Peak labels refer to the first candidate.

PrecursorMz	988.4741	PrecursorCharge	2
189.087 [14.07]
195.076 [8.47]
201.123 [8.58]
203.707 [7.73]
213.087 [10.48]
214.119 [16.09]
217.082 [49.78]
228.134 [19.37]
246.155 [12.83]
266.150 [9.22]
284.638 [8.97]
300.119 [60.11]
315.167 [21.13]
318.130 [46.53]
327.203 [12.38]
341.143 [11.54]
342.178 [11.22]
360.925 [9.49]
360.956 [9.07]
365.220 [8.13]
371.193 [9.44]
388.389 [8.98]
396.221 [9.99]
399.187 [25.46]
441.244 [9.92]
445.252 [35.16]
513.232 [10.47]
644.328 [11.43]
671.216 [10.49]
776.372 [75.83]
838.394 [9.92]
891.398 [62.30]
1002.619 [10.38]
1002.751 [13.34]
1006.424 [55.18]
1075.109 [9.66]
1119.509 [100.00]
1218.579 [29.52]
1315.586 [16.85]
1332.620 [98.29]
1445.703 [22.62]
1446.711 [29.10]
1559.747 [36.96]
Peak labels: y2+ +AR (246.155), y4+ +AQ (445.252), y7+ +AME (776.372), y8+ +D (891.398), y9+ +D (1006.424), y10+ +L (1119.509), y11+ +V (1218.579), y12+ +N (1332.620), y13+ +I (1445.703), y14+ +N (1559.747), b2+ +SE (217.082), b3+ +T (318.130), b6+ +VNI (644.328), y12-NH3+ (1315.586), b3-H2O+ (300.119), b4-H2O+ (399.187), b5-H2O+ (513.232), a2+ (189.087), TV internal (201.123), VN internal (214.119), NI internal (228.134), TVN internal (315.167), VNI internal (327.203), NIN internal (342.178), VNIN internal (441.244), y13+ 13C (1446.711)
Proposed peptide: SETVNINVLDDAMEAQAR
Probability: 0.99
Formula: C80H134N24O32S
Monoisotopic mass: 1974.9317 Da
Cleavages seen: 12 of 17
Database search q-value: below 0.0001
Protein match: Agmatine deiminase (CT1508, Q8KCB6)
Residues: 50-67
Protein's organism: Chlorobaculum tepidum

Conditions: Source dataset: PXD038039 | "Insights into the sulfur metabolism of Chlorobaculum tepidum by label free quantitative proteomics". The sample derives from Chlorobaculum tepidum TLS. Experimental condition: material: whole cell lysate; time: 40 hours post incubation. Proteolysis: trypsin. MS2 fragmentation method: HCD.